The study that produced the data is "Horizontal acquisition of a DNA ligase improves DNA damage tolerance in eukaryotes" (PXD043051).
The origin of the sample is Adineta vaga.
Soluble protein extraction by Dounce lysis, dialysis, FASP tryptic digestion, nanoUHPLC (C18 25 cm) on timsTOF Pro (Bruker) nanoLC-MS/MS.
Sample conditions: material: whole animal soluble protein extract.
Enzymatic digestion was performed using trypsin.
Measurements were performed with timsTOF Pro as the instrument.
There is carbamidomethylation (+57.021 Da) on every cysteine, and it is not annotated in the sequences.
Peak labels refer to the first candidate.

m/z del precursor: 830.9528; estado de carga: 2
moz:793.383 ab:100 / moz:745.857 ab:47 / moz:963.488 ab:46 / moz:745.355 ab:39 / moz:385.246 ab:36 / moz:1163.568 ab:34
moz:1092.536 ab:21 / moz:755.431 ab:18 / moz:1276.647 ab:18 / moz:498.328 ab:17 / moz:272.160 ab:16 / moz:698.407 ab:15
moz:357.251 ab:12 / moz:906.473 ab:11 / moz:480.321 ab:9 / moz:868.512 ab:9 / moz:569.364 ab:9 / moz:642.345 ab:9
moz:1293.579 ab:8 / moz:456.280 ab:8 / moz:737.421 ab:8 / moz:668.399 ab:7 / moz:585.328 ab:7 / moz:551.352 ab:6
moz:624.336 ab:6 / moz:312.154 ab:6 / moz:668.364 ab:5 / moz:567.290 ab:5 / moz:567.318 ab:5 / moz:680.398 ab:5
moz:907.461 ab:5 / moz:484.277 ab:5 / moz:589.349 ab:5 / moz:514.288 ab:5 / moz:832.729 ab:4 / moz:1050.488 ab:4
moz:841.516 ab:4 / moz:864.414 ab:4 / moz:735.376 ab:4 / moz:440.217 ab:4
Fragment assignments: y4 (567.290) | y6 +PE (793.383) | y7 +I (906.473) | y8 +G (963.488) | y9 +E (1092.536) | y10 +A (1163.568) | y11 +I (1276.647) | b3 +SIA (272.160) | b4 +I (385.246) | b5 +I (498.328) | b6 +A (569.364) | b7 +E (698.407) | b8 +G (755.431) | b9 +I (868.512) | b5-H2O (480.321) | b6-H2O (551.352) | b7-H2O (680.398) | b8-H2O (737.421) | a4 (357.251)
Top hit: SIAIIAEGIPEQYTR, 99%
PTMs: none
Elemental formula: C74H121N19O24
Calculated mass: 1659.8832 Da
Precursor mass error: +4.7 ppm
Cleavages seen: 8 of 14
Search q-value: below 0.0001
Neutral mass: 1659.891 Da
Residues the ladder does not order: S1-A3, P10-E11, Q12-R15